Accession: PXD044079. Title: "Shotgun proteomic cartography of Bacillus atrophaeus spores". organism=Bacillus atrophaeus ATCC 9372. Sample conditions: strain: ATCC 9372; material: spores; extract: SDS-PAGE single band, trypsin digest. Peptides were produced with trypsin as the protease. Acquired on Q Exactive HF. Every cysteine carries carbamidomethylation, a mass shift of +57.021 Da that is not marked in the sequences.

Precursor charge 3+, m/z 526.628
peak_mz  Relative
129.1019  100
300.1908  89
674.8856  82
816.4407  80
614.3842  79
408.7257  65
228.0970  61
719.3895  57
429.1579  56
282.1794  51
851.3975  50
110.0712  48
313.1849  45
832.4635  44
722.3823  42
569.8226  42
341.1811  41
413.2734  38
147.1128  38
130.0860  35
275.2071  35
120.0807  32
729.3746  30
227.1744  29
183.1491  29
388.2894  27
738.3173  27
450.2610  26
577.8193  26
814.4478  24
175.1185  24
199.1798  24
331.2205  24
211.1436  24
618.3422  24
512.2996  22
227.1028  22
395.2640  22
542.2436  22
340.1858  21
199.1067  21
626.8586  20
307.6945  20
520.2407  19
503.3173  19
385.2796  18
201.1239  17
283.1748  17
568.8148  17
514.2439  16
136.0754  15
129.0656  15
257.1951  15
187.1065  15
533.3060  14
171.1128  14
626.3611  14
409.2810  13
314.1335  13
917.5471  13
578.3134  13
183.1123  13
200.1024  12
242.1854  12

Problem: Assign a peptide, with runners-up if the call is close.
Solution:
* VDAHWELIPEIKK (high, 99%)

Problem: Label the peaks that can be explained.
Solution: {"147.11": "y1", "275.21": "y2", "388.29": "y3", "614.38": "y5", "307.69": "y5++", "738.32": "b6", "851.40": "b7", "129.10": "y1-H2O", "130.09": "y1-NH3", "257.20": "y2-H2O", "569.82": "y9-NH3++", "187.11": "a2", "340.19": "internal IPE", "110.07": "imm(H)"}

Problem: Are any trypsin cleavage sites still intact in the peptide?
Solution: 1 found, after K12.